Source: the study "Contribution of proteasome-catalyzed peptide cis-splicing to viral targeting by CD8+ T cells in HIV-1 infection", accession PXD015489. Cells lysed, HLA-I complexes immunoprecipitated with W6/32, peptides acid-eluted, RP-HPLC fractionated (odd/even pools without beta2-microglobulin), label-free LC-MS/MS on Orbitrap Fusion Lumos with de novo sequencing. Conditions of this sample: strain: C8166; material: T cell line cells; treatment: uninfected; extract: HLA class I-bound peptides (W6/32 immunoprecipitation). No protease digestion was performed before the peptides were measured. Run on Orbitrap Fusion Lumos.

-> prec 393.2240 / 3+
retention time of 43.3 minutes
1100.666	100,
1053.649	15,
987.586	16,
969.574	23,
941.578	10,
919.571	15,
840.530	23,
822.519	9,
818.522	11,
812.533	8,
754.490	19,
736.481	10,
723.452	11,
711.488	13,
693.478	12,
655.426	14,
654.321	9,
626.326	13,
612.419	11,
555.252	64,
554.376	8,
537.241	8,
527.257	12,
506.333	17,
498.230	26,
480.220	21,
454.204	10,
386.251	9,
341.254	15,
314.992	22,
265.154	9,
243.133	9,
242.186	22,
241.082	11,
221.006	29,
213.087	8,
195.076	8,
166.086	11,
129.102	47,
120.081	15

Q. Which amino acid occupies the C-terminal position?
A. F = phenylalanine.

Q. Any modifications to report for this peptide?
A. Modifications to report: none.

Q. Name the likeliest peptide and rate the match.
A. EETRGVLKVF - 99%

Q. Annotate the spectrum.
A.
166.086 → y1
265.154 → y2
506.333 → y4
818.522 → y7
919.571 → y8
241.082 → b2-18
498.230 → b4-18
555.252 → b5-18
654.321 → b6-18
341.254 → int(VLK)
120.081 → F immonium

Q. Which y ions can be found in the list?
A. y1, y2, y4, y7 and y8.

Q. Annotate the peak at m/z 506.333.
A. It is y4 at m/z 506.333: the last 4 residues (LKVF), charge 1+.